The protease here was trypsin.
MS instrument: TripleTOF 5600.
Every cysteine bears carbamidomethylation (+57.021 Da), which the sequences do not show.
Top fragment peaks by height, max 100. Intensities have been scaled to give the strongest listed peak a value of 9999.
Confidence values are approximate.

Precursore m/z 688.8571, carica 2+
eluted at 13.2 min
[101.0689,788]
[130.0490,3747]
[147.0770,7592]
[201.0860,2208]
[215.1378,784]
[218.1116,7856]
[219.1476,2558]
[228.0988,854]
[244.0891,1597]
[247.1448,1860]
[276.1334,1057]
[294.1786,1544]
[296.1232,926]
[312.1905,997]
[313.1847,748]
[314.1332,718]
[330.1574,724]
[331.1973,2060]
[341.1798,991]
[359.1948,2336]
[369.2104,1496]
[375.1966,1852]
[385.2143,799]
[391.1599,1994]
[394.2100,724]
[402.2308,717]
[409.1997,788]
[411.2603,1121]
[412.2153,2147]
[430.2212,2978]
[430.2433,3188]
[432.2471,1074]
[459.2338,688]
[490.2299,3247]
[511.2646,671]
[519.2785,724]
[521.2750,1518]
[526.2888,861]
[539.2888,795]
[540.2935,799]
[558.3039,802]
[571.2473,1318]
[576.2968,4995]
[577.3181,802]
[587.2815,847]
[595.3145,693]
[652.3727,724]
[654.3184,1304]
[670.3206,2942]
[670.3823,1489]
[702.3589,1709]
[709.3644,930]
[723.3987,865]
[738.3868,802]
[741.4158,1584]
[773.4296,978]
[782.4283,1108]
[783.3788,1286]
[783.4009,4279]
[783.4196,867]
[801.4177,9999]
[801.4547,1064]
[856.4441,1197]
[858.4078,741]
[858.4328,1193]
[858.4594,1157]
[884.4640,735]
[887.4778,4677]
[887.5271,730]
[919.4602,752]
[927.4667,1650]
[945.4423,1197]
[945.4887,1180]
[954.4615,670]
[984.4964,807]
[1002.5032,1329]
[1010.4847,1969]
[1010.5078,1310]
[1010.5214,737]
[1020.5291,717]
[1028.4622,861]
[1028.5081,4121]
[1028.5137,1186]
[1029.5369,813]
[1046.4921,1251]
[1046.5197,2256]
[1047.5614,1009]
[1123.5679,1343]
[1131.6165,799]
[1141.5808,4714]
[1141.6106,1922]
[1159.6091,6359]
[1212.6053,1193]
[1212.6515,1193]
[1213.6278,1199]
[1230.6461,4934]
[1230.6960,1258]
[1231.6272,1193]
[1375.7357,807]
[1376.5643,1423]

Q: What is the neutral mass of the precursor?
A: It comes to 1375.700 Da, via (m/z − 1.00728) × 2.

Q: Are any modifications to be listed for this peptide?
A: The answer is no.

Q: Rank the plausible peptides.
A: VFQDPTIGSTLAQ 0.99

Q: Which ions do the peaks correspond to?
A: 147.0770 y1, 218.1116 y2, 331.1973 y3, 432.2471 y4, 519.2785 y5, 576.2968 y6, 887.4778 y9, 1002.5032 y10, 247.1448 b2, 375.1966 b3, 490.2299 b4, 587.2815 b5, 801.4177 b7, 858.4328 b8, 1046.5197 b10, 1159.6091 b11, 1230.6461 b12, 130.0490 y1-NH3, 201.0860 y2-NH3, 313.1847 y3-H2O, 984.4964 y10-H2O, 670.3206 b6-H2O, 783.4009 b7-H2O, 927.4667 b9-H2O, 1028.5081 b10-H2O, 1141.5808 b11-H2O, 1212.6053 b12-H2O, 1213.6278 b12-NH3, 219.1476 a2, 215.1378 int. TI, 276.1334 int. FQ, 296.1232 int. DPT-H2O, 312.1905 int. PTI, 314.1332 int. DPT, 359.1948 int. TIGS, 369.2104 int. PTIG, 391.1599 int. FQD

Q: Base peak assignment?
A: mz=801.4177; ion=b7; description=the first 7 residues (VFQDPTI), charge 1+